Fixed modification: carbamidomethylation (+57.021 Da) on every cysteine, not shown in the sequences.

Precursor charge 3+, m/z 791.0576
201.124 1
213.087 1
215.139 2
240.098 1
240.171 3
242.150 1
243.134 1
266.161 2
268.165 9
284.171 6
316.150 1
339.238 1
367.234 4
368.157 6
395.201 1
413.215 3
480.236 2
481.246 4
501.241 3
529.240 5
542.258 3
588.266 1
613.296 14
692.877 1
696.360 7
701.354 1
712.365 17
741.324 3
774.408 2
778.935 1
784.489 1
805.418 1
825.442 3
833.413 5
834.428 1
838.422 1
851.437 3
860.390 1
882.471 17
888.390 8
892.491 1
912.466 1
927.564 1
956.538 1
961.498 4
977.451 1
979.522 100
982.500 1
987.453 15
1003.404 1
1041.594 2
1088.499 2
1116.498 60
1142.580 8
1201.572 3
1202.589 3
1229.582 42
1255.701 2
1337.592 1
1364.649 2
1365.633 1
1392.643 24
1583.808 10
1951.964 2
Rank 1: LYDHPDFVELYPGIVAEEHK
Posterior probability: 0.99
Also possible: nothing close
Mods: none | Molecular formula: C111H159N25O33 | Monoisotopic mass: 2370.1532 Da | Mass error: -0.9 ppm | Intensity explained: 82% | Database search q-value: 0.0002 | Neutral mass: 2370.151 Da
Interpreted peaks: 979.522 [y9], 1116.498 [b9], 1229.582 [b10], 1392.643 [b11], 882.471 [y8], 712.365 [y6], 987.453 [b8], 613.296 [y5], 268.165 [int(PGI)], 1142.580 [y10], 888.390 [b7], 284.171 [y2], 529.240 [b4], 961.498 [y9-18], 367.234 [int(PGIV)], 542.258 [y4], 825.442 [y7], 413.215 [y3], 741.324 [b6], 215.139 [int(EL-28)], 266.161 [y2-18], 1088.499 [a9], 1364.649 [a11], 243.134 [int(EL)], 701.354 [int(PDFVEL)], 213.087 [int(PD)], 860.390 [a7], 395.201 [y3-18], 588.266 [int(PDFVE)]

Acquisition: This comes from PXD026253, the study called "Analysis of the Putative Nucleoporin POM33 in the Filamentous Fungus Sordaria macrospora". Source organism: Sordaria macrospora. Digestion was done with trypsin. Data acquired on Q Exactive HF. These are deconvoluted peaks, so an ion of higher charge, the precursor included, can appear at its 1+ m/z.